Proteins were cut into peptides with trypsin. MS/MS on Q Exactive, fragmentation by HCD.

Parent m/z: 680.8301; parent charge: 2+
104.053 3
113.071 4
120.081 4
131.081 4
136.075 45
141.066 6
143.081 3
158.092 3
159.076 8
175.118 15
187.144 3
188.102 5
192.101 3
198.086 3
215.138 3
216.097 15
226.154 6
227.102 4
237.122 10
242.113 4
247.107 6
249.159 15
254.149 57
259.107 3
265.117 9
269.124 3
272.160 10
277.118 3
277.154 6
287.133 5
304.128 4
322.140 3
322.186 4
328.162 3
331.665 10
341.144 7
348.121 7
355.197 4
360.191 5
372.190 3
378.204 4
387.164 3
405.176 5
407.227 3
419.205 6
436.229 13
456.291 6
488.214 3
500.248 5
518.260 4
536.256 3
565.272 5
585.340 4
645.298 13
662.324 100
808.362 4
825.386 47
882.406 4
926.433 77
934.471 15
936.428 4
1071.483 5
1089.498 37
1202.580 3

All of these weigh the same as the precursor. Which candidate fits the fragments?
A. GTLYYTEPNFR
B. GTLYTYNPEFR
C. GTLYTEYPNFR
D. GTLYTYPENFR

D (GTLYTYPENFR).

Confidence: near certain
Peak assignments: 175.118 y1, 322.186 y2, 436.229 y3, 565.272 y4, 662.324 y5, 331.665 y5²⁺, 825.386 y6, 926.433 y7, 1089.498 y8, 1202.580 y9, 159.076 b2, 272.160 b3, 158.092 y1-NH3, 419.205 y3-NH3, 645.298 y5-NH3, 808.362 y6-NH3, 1071.483 y8-H2O, 141.066 b2-H2O, 254.149 b3-H2O, 518.260 b5-H2O, 131.081 a2, 187.144 TL-CO internal, 215.138 TL internal, 227.102 PE internal, 237.122 YT-CO internal, 247.107 YT-H2O internal, 249.159 LY-CO internal, 265.117 YT internal, 277.154 LY internal, 341.144 PEN internal, 360.191 TLY-H2O internal, 378.204 TLY internal, 488.214 PENF internal, 120.081 immonium F, 136.075 immonium Y